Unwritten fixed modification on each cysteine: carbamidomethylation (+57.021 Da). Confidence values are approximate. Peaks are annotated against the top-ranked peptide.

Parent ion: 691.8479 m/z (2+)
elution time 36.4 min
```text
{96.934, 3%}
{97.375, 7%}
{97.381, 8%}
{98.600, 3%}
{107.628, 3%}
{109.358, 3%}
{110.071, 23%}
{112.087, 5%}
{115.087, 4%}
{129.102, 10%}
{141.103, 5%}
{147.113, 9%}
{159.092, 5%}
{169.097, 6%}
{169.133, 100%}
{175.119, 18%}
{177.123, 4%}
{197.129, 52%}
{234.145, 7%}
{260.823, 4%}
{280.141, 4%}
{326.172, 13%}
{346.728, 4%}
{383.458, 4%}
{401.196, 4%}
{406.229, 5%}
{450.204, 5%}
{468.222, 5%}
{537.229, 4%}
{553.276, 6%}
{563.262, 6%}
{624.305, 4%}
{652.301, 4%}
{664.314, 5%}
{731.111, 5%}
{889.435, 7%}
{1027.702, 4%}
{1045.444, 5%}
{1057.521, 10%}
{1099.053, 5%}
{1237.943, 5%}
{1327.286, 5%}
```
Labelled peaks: {"169.13": "a2", "197.13": "b2", "110.07": "immonium H", "326.17": "b3", "129.10": "y1-H2O", "1057.52": "y11", "147.11": "y1", "234.15": "y2", "889.44": "y9", "169.10": "internal-PA", "406.23": "y4", "141.10": "internal-PA-CO", "280.14": "internal-HAA"}
Call: PVEPASTSHAATSK, 75%

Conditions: The sample material stems from Chlamydomonas reinhardtii. Sample conditions: strain: M32; genotype: wild type; material: isolated cilia. Enzyme: trypsin. The instrument in this experiment was Q Exactive HF; ions were fragmented by HCD.